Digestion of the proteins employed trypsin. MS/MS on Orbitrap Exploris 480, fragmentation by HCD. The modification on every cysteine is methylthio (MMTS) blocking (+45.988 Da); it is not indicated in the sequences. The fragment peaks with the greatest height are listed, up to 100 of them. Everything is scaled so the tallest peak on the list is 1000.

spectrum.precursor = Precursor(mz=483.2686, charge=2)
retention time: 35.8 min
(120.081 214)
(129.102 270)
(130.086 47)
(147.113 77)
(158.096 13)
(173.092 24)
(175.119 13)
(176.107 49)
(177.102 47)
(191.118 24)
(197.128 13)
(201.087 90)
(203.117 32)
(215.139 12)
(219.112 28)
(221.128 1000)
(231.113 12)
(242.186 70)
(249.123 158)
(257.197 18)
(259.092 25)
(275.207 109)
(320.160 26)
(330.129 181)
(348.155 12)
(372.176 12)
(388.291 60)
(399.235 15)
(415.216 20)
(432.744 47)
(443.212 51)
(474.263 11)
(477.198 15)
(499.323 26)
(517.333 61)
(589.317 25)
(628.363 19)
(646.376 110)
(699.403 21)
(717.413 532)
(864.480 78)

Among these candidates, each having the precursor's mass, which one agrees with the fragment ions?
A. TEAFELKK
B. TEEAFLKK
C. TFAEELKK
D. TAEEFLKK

The answer is C. Match counts for b and y ions: 6 for A, 5 for B, 10 for C and 6 for D.

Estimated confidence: very strong, 99%
Marked peaks:
Imm-F 120.081
y1-H2O 129.102
y1-NH3 130.086
y1 147.113
int. AE-CO 173.092
int. FA-CO 191.118
int. AE 201.087
int. FA 219.112
a2 221.128
b2-H2O 231.113
int. LK 242.186
b2 249.123
y2-H2O 257.197
int. EE 259.092
y2 275.207
b3 320.160
int. AEE 330.129
int. FAE 348.155
int. EEL 372.176
y3 388.291
y7++ 432.744
int. AEEL 443.212
precursor-H2O++ 474.263
int. FAEE 477.198
y4-H2O 499.323
y4 517.333
y5-H2O 628.363
y5 646.376
y6-H2O 699.403
y6 717.413
y7 864.480